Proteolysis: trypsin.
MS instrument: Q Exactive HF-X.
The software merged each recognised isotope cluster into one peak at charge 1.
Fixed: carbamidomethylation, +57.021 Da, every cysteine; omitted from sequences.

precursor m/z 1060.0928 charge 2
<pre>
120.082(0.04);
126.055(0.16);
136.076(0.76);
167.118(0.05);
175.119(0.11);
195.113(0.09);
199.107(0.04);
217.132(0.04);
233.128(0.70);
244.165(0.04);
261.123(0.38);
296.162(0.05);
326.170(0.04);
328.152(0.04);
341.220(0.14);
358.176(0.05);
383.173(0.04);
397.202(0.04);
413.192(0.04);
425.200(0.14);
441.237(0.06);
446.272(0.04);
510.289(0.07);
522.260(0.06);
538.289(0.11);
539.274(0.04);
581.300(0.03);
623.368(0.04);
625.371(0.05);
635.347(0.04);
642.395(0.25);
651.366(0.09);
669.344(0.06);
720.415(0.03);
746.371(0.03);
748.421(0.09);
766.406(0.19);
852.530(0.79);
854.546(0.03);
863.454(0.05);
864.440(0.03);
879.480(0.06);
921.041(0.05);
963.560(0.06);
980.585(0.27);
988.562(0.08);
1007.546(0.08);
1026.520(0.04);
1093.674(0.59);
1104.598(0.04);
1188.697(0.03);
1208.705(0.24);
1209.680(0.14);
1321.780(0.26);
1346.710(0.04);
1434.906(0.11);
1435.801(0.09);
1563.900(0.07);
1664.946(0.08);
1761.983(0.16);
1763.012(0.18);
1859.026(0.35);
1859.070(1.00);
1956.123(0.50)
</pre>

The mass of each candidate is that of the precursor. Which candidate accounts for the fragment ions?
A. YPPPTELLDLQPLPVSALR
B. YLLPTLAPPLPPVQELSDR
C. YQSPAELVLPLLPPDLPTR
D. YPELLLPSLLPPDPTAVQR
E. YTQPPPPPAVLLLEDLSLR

Option A, YPPPTELLDLQPLPVSALR.

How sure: 99%
Fragment assignments: 136.08 -> imm. Y, 167.12 -> internal-PP-CO, 175.12 -> y(1), 195.11 -> internal-PP, 199.11 -> internal-PT, 233.13 -> a(2), 261.12 -> b(2), 296.16 -> internal-PPT, 328.15 -> internal-PTE, 358.18 -> b(3), 425.20 -> internal-PPTE, 441.24 -> internal-PTEL, 446.27 -> y(4), 538.29 -> internal-PPTEL, 625.37 -> y(6)-NH3, 642.40 -> y(6), 669.34 -> internal-PTELLD, 852.53 -> y(8), 921.04 -> y(17)-H2O(2+), 963.56 -> y(9)-NH3, 980.59 -> y(9), 1026.52 -> b(9), 1093.67 -> y(10), 1208.71 -> y(11), 1321.78 -> y(12), 1346.71 -> b(12)-H2O, 1563.90 -> y(14), 1664.95 -> y(15), 1761.98 -> y(16), 1859.07 -> y(17), 1956.12 -> y(18)